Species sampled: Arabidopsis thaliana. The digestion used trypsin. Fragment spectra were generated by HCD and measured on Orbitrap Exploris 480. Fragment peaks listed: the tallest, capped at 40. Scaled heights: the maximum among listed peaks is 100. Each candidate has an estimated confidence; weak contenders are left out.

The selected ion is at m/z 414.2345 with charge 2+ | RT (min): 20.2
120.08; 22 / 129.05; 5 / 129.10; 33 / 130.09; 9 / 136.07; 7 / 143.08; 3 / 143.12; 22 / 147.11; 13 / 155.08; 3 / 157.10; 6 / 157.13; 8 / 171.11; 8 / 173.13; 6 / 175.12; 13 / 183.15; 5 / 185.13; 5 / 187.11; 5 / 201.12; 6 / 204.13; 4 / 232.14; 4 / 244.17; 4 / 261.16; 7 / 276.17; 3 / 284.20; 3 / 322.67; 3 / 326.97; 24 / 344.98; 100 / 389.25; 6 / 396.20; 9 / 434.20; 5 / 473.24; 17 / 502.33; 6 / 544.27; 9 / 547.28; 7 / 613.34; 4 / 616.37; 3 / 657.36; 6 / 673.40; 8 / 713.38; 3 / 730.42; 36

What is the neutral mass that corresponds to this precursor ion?
From (m/z − 1.00728) × 2 we get 826.454 Da.

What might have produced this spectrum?
  GLLGPENK [90%]

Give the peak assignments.
147.11	y(1)
261.16	y(2)
544.27	y(5)
657.36	y(6)
171.11	b(2)
284.20	b(3)
129.10	y(1)-H2O
130.09	y(1)-NH3
143.12	a(2)

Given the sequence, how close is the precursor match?
Theory gives m/z 414.2347; the error is then -0.5 ppm.

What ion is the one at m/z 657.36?
Ion: y(6). m/z: 657.36. Corresponds to the last 6 residues (LGPENK), charge 1+.

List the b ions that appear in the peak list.
b2 and b3.